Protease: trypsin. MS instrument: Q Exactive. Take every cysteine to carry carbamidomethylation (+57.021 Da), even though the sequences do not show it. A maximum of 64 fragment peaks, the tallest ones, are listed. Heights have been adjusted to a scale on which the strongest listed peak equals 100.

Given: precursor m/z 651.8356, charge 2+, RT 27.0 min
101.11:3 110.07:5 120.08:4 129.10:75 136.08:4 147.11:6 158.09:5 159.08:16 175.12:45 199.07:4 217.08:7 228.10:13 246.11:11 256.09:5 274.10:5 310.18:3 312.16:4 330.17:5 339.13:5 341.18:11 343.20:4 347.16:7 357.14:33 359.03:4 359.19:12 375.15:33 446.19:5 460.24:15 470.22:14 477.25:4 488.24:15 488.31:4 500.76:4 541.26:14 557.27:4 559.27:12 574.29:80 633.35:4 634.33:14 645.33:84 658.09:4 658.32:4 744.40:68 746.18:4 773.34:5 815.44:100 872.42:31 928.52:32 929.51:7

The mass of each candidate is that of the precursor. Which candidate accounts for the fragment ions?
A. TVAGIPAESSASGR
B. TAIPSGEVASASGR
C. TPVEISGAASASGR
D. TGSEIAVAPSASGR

Chosen: D (TGSEIAVAPSASGR). Matched fragment ions of the b and y series: 3 for A, 2 for B, 2 for C and 12 for D.

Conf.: very strong, 99%
Interpreted peaks: 175.12 (y_1); 477.25 (y_5); 574.29 (y_6); 645.33 (y_7); 744.40 (y_8); 815.44 (y_9); 928.52 (y_10); 159.08 (b_2); 246.11 (b_3); 375.15 (b_4); 488.24 (b_5); 559.27 (b_6); 158.09 (y_1-NH3); 557.27 (y_6-NH3); 228.10 (b_3-H2O); 357.14 (b_4-H2O); 470.22 (b_5-H2O); 541.26 (b_6-H2O); 347.16 (a_4); 199.07 (internal-SE-H2O); 217.08 (internal-SE); 256.09 (internal-GSE-H2O); 274.10 (internal-GSE); 312.16 (internal-SEI-H2O); 330.17 (internal-SEI)